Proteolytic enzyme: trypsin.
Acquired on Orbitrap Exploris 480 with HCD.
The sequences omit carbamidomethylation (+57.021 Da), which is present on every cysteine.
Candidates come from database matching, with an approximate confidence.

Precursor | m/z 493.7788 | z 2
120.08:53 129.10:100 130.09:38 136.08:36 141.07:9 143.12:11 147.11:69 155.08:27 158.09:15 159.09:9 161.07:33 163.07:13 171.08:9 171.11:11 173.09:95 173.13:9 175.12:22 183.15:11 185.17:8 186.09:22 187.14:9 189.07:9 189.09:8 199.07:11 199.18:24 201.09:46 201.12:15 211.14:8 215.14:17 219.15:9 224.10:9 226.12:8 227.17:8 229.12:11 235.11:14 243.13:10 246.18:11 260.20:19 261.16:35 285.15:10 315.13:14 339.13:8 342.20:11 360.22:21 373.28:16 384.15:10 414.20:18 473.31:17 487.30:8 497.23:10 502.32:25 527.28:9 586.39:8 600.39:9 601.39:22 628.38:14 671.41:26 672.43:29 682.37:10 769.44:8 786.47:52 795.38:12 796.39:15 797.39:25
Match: AENAVELLK
Posterior probability: 99%
Modified residues: none
Formula: C43H75N11O15
Explained intensity: 45%
Backbone bonds with an ion: 7 of 8
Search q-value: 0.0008
Matched peaks: 129.10 y1-18, 130.09 y1-17, 147.11 y1, 173.09 a2, 201.09 b2, 260.20 y2, 285.15 internal NAV, 315.13 b3, 342.20 internal VEL, 373.28 y3, 414.20 internal ENAV, 502.32 y4, 601.39 y5, 672.43 y6, 769.44 y7-17, 786.47 y7